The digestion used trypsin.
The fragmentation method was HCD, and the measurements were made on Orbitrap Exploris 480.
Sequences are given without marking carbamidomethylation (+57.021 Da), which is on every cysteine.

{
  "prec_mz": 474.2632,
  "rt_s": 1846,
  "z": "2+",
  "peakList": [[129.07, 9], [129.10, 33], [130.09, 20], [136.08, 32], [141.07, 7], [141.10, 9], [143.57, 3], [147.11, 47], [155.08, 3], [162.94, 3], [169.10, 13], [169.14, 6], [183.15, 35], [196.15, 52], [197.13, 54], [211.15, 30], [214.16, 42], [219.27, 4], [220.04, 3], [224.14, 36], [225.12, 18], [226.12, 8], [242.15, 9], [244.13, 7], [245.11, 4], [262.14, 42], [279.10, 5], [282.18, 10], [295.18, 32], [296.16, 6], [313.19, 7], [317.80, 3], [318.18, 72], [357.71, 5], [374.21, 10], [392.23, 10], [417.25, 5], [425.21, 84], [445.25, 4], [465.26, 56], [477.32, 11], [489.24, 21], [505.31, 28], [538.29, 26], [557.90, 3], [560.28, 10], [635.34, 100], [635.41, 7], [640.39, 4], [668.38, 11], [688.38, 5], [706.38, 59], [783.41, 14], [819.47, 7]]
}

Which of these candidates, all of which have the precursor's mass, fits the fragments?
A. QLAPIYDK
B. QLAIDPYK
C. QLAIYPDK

Best fit: A
The b and y ion matches total 10 for A, 7 for B and 8 for C.

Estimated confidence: confident, 99%
Fragment ions:
y1-18: 129.10
y1-17: 130.09
Y immonium: 136.08
internal AP-28: 141.10
y1: 147.11
internal AP: 169.10
internal PI-28: 183.15
internal PI: 211.15
a2: 214.16
b2-18: 224.14
b2-17: 225.12
b2: 242.15
y2-18: 244.13
y2-17: 245.11
y2: 262.14
internal YD: 279.10
internal LAP: 282.18
b3-18: 295.18
b3-17: 296.16
b3: 313.19
y5(2+): 318.18
internal PIY: 374.21
b4-18: 392.23
y3: 425.21
internal APIY: 445.25
precursor-18(2+): 465.26
internal PIYD: 489.24
b5-18: 505.31
y4: 538.29
y5: 635.34
b6-18: 668.38
y6: 706.38
b7-18: 783.41
y7: 819.47